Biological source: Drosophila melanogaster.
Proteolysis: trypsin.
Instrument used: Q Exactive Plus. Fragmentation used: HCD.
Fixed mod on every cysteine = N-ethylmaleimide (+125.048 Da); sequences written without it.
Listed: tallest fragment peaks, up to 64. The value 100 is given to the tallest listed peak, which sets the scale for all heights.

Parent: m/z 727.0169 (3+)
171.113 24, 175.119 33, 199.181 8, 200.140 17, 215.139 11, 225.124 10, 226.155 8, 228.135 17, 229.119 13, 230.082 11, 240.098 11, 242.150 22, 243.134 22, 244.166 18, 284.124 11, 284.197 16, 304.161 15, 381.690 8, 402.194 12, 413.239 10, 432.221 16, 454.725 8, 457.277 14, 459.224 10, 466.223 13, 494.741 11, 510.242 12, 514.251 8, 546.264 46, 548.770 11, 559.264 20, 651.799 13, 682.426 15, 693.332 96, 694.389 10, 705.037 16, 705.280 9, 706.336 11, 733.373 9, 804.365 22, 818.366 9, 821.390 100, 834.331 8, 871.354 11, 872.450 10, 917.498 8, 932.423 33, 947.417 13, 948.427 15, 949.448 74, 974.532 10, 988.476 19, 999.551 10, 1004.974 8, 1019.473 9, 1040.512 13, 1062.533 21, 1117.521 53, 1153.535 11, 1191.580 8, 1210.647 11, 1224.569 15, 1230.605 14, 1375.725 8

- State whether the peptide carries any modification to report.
  Reportable modification: yes; oxidation on M7.

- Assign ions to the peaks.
  175.119: y1 +R
304.161: y2 +E
432.221: y3 +Q
546.264: y4 +N
693.332: y5 +F
821.390: y6 +Q
949.448: y7 +Q
1062.533: y8 +L
1191.580: y9 +E
948.427: y15^2
1004.974: y16^2 +L
171.113: b2 +GL
284.197: b3 +L
413.239: b4 +E
459.224: b8^2
988.476: b9 +A
494.741: b9^2
1117.521: b10 +E
559.264: b10^2
1230.605: b11 +L
804.365: y6-NH3
402.194: y6-H2O^2
932.423: y7-NH3
466.223: y7-H2O^2
215.139: int(LE-CO)
225.124: int(LE-H2O)
242.150: int(LQ)
243.134: int(LE)

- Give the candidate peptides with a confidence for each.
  {"GLLENKM[Oxidation]DAELQQFNQER": "99%"}

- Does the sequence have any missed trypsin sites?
  No cut occurred after K6, so the count is 1.

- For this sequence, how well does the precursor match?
  The calculated value is m/z 727.0198, and the resulting error is -4.0 ppm.

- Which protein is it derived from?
  Serine/threonine-protein kinase Tao (Tao, Q0KHQ5), residues 954 to 971.

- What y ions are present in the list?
  y1, y2, y3, y4, y5, y6, y7, y8, y9, y15 and y16.